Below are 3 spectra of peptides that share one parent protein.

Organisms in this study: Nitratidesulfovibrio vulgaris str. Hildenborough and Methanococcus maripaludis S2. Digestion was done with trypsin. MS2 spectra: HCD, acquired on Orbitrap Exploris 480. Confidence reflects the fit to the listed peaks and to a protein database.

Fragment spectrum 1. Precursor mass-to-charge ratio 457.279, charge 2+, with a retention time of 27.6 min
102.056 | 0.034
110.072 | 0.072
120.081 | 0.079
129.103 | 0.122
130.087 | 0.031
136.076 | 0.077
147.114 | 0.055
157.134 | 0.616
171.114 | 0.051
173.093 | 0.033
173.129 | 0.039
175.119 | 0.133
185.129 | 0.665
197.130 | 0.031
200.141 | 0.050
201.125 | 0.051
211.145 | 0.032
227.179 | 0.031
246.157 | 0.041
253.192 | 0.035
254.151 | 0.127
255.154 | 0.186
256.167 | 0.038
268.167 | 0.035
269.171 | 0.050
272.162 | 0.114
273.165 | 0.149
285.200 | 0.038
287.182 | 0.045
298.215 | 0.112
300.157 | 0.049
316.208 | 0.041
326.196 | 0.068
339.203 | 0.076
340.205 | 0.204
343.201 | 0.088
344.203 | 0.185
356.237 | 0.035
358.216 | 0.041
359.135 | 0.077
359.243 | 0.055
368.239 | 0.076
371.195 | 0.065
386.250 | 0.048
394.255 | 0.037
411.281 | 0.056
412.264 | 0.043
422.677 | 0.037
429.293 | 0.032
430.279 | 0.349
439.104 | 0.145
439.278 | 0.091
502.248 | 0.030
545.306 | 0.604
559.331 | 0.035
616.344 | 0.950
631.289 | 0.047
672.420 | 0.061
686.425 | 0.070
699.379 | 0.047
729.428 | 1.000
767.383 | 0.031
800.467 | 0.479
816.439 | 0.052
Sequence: LALADALAR
Confidence: 99%
Ion assignments:
102.056 | 0.034 "n/a"
110.072 | 0.072 "n/a"
120.081 | 0.079 "n/a"
129.103 | 0.122 "n/a"
130.087 | 0.031 "n/a"
136.076 | 0.077 "n/a"
147.114 | 0.055 "n/a"
157.134 | 0.616 "a2"
171.114 | 0.051 "n/a"
173.093 | 0.033 "n/a"
173.129 | 0.039 "n/a"
175.119 | 0.133 "y1"
185.129 | 0.665 "b2"
197.130 | 0.031 "n/a"
200.141 | 0.050 "n/a"
201.125 | 0.051 "n/a"
211.145 | 0.032 "n/a"
227.179 | 0.031 "n/a"
246.157 | 0.041 "y2"
253.192 | 0.035 "n/a"
254.151 | 0.127 "n/a"
255.154 | 0.186 "n/a"
256.167 | 0.038 "internal ALA"
268.167 | 0.035 "n/a"
269.171 | 0.050 "n/a"
272.162 | 0.114 "n/a"
273.165 | 0.149 "n/a"
285.200 | 0.038 "n/a"
287.182 | 0.045 "n/a"
298.215 | 0.112 "b3"
300.157 | 0.049 "internal LAD"
316.208 | 0.041 "n/a"
326.196 | 0.068 "n/a"
339.203 | 0.076 "n/a"
340.205 | 0.204 "n/a"
343.201 | 0.088 "n/a"
344.203 | 0.185 "n/a"
356.237 | 0.035 "n/a"
358.216 | 0.041 "n/a"
359.135 | 0.077 "n/a"
359.243 | 0.055 "y3"
368.239 | 0.076 "n/a"
371.195 | 0.065 "internal ALAD"
386.250 | 0.048 "n/a"
394.255 | 0.037 "n/a"
411.281 | 0.056 "n/a"
412.264 | 0.043 "n/a"
422.677 | 0.037 "n/a"
429.293 | 0.032 "n/a"
430.279 | 0.349 "y4"
439.104 | 0.145 "n/a"
439.278 | 0.091 "n/a"
502.248 | 0.030 "n/a"
545.306 | 0.604 "y5"
559.331 | 0.035 "n/a"
616.344 | 0.950 "y6"
631.289 | 0.047 "n/a"
672.420 | 0.061 "n/a"
686.425 | 0.070 "n/a"
699.379 | 0.047 "n/a"
729.428 | 1.000 "y7"
767.383 | 0.031 "n/a"
800.467 | 0.479 "y8"
816.439 | 0.052 "n/a"

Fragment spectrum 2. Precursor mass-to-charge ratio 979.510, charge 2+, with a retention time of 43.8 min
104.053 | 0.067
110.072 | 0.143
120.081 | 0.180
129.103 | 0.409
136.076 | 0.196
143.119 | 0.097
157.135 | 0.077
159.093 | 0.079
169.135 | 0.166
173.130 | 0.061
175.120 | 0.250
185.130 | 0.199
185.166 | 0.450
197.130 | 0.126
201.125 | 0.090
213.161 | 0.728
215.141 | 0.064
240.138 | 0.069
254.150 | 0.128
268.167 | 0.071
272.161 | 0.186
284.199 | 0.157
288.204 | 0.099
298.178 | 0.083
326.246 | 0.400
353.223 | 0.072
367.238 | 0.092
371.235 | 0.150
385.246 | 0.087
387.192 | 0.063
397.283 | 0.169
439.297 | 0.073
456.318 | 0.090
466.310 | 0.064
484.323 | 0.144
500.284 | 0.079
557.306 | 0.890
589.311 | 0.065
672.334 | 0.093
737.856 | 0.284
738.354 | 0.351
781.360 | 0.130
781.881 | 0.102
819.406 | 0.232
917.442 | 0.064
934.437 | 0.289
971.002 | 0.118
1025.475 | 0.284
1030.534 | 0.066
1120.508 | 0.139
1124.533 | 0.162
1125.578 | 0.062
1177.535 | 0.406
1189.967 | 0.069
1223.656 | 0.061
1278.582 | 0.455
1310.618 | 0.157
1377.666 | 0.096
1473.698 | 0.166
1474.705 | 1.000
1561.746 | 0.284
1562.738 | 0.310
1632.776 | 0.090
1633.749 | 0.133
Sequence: LVLASPVTGWDFDGPLDR
Confidence: 99%
Ion assignments:
104.053 | 0.067 "n/a"
110.072 | 0.143 "n/a"
120.081 | 0.180 "immonium F"
129.103 | 0.409 "n/a"
136.076 | 0.196 "n/a"
143.119 | 0.097 "n/a"
157.135 | 0.077 "internal LA-CO"
159.093 | 0.079 "immonium W"
169.135 | 0.166 "internal PV-CO"
173.130 | 0.061 "internal VT-CO"
175.120 | 0.250 "y1"
185.130 | 0.199 "internal LA"
185.166 | 0.450 "a2"
197.130 | 0.126 "internal PV"
201.125 | 0.090 "internal VT"
213.161 | 0.728 "b2"
215.141 | 0.064 "n/a"
240.138 | 0.069 "n/a"
254.150 | 0.128 "internal LAS-H2O"
268.167 | 0.071 "internal GPL"
272.161 | 0.186 "internal LAS"
284.199 | 0.157 "internal VLA"
288.204 | 0.099 "n/a"
298.178 | 0.083 "internal PVT"
326.246 | 0.400 "b3"
353.223 | 0.072 "n/a"
367.238 | 0.092 "n/a"
371.235 | 0.150 "n/a"
385.246 | 0.087 "n/a"
387.192 | 0.063 "n/a"
397.283 | 0.169 "b4"
439.297 | 0.073 "n/a"
456.318 | 0.090 "a5"
466.310 | 0.064 "b5-H2O"
484.323 | 0.144 "b5"
500.284 | 0.079 "y4"
557.306 | 0.890 "y5"
589.311 | 0.065 "n/a"
672.334 | 0.093 "y6"
737.856 | 0.284 "y13 2+"
738.354 | 0.351 "y13 2+ iso1"
781.360 | 0.130 "n/a"
781.881 | 0.102 "n/a"
819.406 | 0.232 "y7"
917.442 | 0.064 "n/a"
934.437 | 0.289 "y8"
971.002 | 0.118 "precursor-NH3 2+"
1025.475 | 0.284 "n/a"
1030.534 | 0.066 "n/a"
1120.508 | 0.139 "y9"
1124.533 | 0.162 "n/a"
1125.578 | 0.062 "n/a"
1177.535 | 0.406 "y10"
1189.967 | 0.069 "n/a"
1223.656 | 0.061 "n/a"
1278.582 | 0.455 "y11"
1310.618 | 0.157 "n/a"
1377.666 | 0.096 "y12"
1473.698 | 0.166 "n/a"
1474.705 | 1.000 "y13"
1561.746 | 0.284 "y14"
1562.738 | 0.310 "y14 iso1"
1632.776 | 0.090 "y15"
1633.749 | 0.133 "n/a"

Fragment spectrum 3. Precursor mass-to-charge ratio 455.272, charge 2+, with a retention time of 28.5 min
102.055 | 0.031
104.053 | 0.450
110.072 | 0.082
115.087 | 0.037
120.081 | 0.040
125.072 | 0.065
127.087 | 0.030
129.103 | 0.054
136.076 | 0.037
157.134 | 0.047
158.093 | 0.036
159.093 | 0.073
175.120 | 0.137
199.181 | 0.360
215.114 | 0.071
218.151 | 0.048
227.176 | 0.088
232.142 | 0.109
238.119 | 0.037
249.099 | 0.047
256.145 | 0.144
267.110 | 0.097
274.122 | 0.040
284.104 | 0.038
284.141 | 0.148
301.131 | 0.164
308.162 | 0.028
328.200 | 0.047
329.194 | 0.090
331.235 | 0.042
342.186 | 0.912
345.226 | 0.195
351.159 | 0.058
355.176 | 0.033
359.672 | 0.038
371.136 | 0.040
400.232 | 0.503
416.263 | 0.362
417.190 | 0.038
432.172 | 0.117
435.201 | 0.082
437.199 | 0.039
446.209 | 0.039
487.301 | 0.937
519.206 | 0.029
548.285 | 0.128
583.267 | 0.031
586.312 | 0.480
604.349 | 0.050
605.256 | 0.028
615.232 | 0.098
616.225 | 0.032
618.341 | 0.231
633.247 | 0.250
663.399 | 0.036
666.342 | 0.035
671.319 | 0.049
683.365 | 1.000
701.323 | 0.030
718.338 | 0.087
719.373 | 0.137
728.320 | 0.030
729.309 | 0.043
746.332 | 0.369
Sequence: LLPWAGPR
Confidence: 98%
Ion assignments:
102.055 | 0.031 "n/a"
104.053 | 0.450 "n/a"
110.072 | 0.082 "n/a"
115.087 | 0.037 "n/a"
120.081 | 0.040 "n/a"
125.072 | 0.065 "n/a"
127.087 | 0.030 "n/a"
129.103 | 0.054 "n/a"
136.076 | 0.037 "n/a"
157.134 | 0.047 "n/a"
158.093 | 0.036 "y1-NH3"
159.093 | 0.073 "immonium W"
175.120 | 0.137 "y1"
199.181 | 0.360 "a2"
215.114 | 0.071 "n/a"
218.151 | 0.048 "n/a"
227.176 | 0.088 "b2"
232.142 | 0.109 "n/a"
238.119 | 0.037 "n/a"
249.099 | 0.047 "n/a"
256.145 | 0.144 "internal PW-CO"
267.110 | 0.097 "n/a"
274.122 | 0.040 "n/a"
284.104 | 0.038 "n/a"
284.141 | 0.148 "internal PW"
301.131 | 0.164 "n/a"
308.162 | 0.028 "n/a"
328.200 | 0.047 "n/a"
329.194 | 0.090 "y3"
331.235 | 0.042 "n/a"
342.186 | 0.912 "y6 2+"
345.226 | 0.195 "n/a"
351.159 | 0.058 "n/a"
355.176 | 0.033 "internal PWA"
359.672 | 0.038 "n/a"
371.136 | 0.040 "n/a"
400.232 | 0.503 "y4"
416.263 | 0.362 "n/a"
417.190 | 0.038 "n/a"
432.172 | 0.117 "n/a"
435.201 | 0.082 "n/a"
437.199 | 0.039 "n/a"
446.209 | 0.039 "n/a"
487.301 | 0.937 "n/a"
519.206 | 0.029 "n/a"
548.285 | 0.128 "n/a"
583.267 | 0.031 "n/a"
586.312 | 0.480 "y5"
604.349 | 0.050 "n/a"
605.256 | 0.028 "n/a"
615.232 | 0.098 "n/a"
616.225 | 0.032 "n/a"
618.341 | 0.231 "n/a"
633.247 | 0.250 "n/a"
663.399 | 0.036 "n/a"
666.342 | 0.035 "y6-NH3"
671.319 | 0.049 "n/a"
683.365 | 1.000 "y6"
701.323 | 0.030 "n/a"
718.338 | 0.087 "n/a"
719.373 | 0.137 "n/a"
728.320 | 0.030 "n/a"
729.309 | 0.043 "n/a"
746.332 | 0.369 "n/a"
Likely also present: YHMSNLMAAIGR/3 at m/z 455.23, with 232.14 [y2], 301.13 [b2], 345.23 [y3], 416.26 [y4], 432.17 [b3], 487.30 [y5], 519.21 [b4], 618.34 [y6], 633.25 [b5], 746.33 [b6]

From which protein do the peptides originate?
RNB-like family protein (DVU_3207, Q726E6, Nitratidesulfovibrio vulgaris).

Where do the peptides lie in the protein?
LLPWAGPR (55-62), LVLASPVTGWDFDGPLDR (326-343), LALADALAR (435-443).

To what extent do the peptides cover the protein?
Coverage 5% (35/698 residues).